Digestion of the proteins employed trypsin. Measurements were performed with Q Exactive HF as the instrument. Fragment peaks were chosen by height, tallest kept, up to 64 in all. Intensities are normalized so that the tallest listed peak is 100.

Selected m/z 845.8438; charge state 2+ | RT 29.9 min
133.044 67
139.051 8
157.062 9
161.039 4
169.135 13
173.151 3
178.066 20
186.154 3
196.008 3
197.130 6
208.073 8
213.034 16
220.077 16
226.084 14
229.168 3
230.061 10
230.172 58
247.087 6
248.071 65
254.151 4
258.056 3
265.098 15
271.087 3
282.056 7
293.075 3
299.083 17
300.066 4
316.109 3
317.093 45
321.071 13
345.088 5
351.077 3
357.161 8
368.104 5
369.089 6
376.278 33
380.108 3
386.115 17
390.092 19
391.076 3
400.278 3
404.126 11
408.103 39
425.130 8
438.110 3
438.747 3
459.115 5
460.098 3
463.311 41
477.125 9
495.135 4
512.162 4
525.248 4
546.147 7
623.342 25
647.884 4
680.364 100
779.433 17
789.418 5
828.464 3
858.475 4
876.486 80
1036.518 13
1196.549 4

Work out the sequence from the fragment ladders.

Precursor m/z = 845.8438, charge = 2+, neutral mass = 1689.673 Da.

y fragments, read from the C-terminus, starting with one water and one proton (19.018):
y1 376.278: +357.260 = K(+229.16)
y2 463.311: +87.033 = S
y3 623.342: +160.031 = C(+57.02)
y4 680.364: +57.022 = G
y5 779.433: +99.069 = V
y6 876.486: +97.053 = P
y7 1036.518: +160.032 = C(+57.02)
y8 1196.549: +160.031 = C(+57.02)
Final y -> MH+: 494.13 = a gap (residues unknown)

b series, N-terminal residue first, counted from a proton (1.007):
b2 248.071: +247.064 = a gap that may be C(+57.02) + S (this step gives no order)
b3 408.103: +160.032 = C(+57.02)
b4 495.135: +87.032 = S

Putting the steps together: [247.064 Da]C(cam)SC(cam)C(cam)PVGC(cam)SK(tmt). This is not a full sequence.

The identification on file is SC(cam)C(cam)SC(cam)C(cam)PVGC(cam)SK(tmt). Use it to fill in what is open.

Gap 247.064 -> SC(cam) (247.063)
Its calculated mass is 1689.660 Da, and the precursor gives 1689.673.

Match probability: 90%
Annotated peaks: 680.364 -> y4 | 876.486 -> y6 | 133.044 -> Imm-C(cam) | 248.071 -> b2 | 230.172 -> intact tag | 463.311 -> y2 | 408.103 -> b3 | 376.278 -> y1 | 623.342 -> y3 | 390.092 -> b3-H2O | 779.433 -> y5 | 220.077 -> a2 | 321.071 -> internal C(cam)C(cam) | 169.135 -> internal PV-CO | 1036.518 -> y7 | 230.061 -> b2-H2O | 477.125 -> b4-H2O | 357.161 -> internal C(cam)PV | 197.130 -> internal PV | 254.151 -> internal PVG | 495.135 -> b4 | 858.475 -> y6-H2O | 1196.549 -> y8 | 293.075 -> internal C(cam)C(cam)-CO | 380.108 -> a3 | 438.747 -> y6++